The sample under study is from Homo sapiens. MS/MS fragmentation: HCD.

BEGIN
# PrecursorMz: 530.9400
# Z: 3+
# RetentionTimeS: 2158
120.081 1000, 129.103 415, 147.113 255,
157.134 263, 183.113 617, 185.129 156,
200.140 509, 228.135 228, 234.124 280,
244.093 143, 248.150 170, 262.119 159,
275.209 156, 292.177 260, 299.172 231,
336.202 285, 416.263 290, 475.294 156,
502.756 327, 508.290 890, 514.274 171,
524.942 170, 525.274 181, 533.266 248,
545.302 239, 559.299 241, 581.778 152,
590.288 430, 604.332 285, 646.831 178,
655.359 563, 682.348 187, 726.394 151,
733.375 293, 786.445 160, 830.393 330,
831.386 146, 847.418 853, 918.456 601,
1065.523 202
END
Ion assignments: 147.113 -> y1, 275.209 -> y2, 475.294 -> y4, 604.332 -> y5, 733.375 -> y6, 847.418 -> y7, 918.456 -> y8, 1065.523 -> y9, 533.266 -> y9^2, 590.288 -> y10^2, 646.831 -> y11^2, 682.348 -> y12^2, 228.135 -> b2, 299.172 -> b3, 129.103 -> y1-H2O, 830.393 -> y7-NH3, 581.778 -> y10-NH3^2, 508.290 -> b5-H2O, 655.359 -> b6-H2O, 726.394 -> b7-H2O, 200.140 -> a2, 524.942 -> precursor-H2O^3, 525.274 -> precursor-NH3^3, 157.134 -> internal AL-CO, 185.129 -> internal AL, 234.124 -> internal NF-CO, 244.093 -> internal NE, 262.119 -> internal NF, 120.081 -> immonium F
Ranked matches:
1. QVALNFANEEEAKK (prob. 0.90)
Modified residues: none
Molecular formula: C69H111N19O24
Bond coverage: 11 of 13
From protein: Actin nucleation-promoting factor WASL (WASL, O00401)
Position in protein: 116-129
Organism: Homo sapiens
Stretches of unproven order: Q1-V2, E11-A12